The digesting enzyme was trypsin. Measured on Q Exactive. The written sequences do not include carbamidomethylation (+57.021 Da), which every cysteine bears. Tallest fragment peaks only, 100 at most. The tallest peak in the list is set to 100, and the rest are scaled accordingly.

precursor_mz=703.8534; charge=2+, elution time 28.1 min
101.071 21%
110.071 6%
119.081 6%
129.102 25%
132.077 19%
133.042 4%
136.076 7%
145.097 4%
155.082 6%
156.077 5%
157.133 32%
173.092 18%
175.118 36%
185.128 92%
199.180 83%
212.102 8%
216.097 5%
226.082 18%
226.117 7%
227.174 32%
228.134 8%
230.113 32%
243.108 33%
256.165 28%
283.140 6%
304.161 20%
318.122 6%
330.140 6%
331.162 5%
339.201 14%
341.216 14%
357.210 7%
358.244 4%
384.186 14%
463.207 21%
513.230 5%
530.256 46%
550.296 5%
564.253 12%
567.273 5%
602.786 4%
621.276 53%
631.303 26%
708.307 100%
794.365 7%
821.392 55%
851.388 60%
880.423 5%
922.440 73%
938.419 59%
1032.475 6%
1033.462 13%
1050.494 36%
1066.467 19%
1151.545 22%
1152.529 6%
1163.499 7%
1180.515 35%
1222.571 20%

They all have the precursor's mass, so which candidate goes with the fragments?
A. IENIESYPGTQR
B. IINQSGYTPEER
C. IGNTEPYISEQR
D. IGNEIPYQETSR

It's B: IINQSGYTPEER.

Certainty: 0.90
Peak identities: a2 199.180; y7 851.388; y8 938.419; y4 530.256; y1 175.118; y10 1180.515; b2 227.174; y5 631.303; Imm-Q 101.071; y2 304.161; y9 1066.467; b3 341.216; y10-NH3 1163.499; y6 794.365; Imm-Y 136.076; int NQS 330.140; y4-NH3 513.230